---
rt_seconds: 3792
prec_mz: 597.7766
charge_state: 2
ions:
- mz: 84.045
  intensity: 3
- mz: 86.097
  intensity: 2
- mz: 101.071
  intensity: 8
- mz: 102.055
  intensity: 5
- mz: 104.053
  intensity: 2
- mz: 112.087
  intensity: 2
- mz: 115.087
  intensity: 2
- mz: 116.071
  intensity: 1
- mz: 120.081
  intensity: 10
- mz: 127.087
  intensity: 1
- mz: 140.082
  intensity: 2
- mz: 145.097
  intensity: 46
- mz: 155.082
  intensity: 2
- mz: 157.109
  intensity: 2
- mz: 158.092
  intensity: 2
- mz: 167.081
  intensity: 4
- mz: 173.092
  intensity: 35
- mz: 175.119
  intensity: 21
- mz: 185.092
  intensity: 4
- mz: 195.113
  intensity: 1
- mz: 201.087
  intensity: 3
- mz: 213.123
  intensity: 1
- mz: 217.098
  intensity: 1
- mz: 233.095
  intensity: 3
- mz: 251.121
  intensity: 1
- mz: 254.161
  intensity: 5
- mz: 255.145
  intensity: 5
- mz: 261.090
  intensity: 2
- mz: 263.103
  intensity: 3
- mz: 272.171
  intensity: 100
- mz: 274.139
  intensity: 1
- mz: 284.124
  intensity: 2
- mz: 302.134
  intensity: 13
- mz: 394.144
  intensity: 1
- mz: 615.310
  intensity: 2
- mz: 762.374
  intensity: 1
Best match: TAEMFDIDPR, probability 0.99
Modified residues: none
Chemical formula: C51H79N13O18S
Theoretical neutral mass: 1193.5387 Da
Mass error: -0.0 ppm
Backbone bonds with an ion: 6 of 9
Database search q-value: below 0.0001
Source protein: Phosphate acetyltransferase (pta, A0A0B6AW92)
Location: 188-197
Neutral mass: 1193.539 Da
Ions assigned: 84.045 immonium E-H2O; 86.097 immonium L/I; 102.055 immonium E; 104.053 immonium M; 112.087 immonium R-NH3; 120.081 immonium F; 145.097 a2; 155.082 b2-H2O; 157.109 y1-H2O; 158.092 y1-NH3; 173.092 b2; 175.119 y1; 201.087 int AE; 233.095 int EM-CO; 254.161 y2-H2O; 255.145 y2-NH3; 261.090 int EM; 263.103 int FD; 272.171 y2; 274.139 a3; 284.124 b3-H2O; 302.134 b3; 394.144 int MFD; 615.310 y5; 762.374 y6

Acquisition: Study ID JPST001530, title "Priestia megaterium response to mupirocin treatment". The sample originates from Priestia megaterium NBRC 15308 = ATCC 14581. Experimental condition: strain: NBRC 15308 (ATCC 14581). The protease used was trypsin. Instrument of acquisition: Q Exactive.